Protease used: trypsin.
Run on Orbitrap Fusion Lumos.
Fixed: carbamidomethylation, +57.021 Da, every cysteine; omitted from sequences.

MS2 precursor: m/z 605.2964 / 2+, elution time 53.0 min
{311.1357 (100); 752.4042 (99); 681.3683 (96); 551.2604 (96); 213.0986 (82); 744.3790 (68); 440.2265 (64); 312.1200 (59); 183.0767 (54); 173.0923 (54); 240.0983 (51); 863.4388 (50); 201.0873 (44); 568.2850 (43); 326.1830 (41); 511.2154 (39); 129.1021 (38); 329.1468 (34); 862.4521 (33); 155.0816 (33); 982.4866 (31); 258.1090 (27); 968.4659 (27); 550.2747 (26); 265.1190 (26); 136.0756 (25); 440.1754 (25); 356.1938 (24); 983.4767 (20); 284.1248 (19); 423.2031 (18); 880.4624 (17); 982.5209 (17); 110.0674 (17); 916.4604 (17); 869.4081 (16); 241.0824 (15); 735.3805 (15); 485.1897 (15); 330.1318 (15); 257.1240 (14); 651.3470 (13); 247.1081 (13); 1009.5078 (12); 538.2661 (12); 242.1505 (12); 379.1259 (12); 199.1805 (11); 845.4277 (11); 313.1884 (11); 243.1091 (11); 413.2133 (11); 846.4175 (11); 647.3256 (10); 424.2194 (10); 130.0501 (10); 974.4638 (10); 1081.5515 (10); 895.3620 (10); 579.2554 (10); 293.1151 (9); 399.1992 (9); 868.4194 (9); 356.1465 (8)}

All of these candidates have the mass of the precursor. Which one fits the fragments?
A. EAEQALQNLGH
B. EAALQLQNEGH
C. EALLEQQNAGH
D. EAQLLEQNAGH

The answer is EAEQALQNLGH, option A. A count of matched b and y ions gives 10 for A, 3 for B, 3 for C and 4 for D.

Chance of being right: 99%
Peak assignments: 213.0986 (y2), 326.1830 (y3), 440.2265 (y4), 568.2850 (y5), 681.3683 (y6), 752.4042 (y7), 880.4624 (y8), 1009.5078 (y9), 201.0873 (b2), 330.1318 (b3), 423.2031 (y4-NH3), 551.2604 (y5-NH3), 735.3805 (y7-NH3), 863.4388 (y8-NH3), 183.0767 (b2-H2O), 312.1200 (b3-H2O), 440.1754 (b4-H2O), 511.2154 (b5-H2O), 173.0923 (a2), 240.0983 (internal EQ-H2O), 242.1505 (internal LQ), 243.1091 (internal QN), 258.1090 (internal EQ), 311.1357 (internal AEQ-H2O), 313.1884 (internal QAL), 329.1468 (internal AEQ), 356.1938 (internal LQN), 413.2133 (internal QNLG)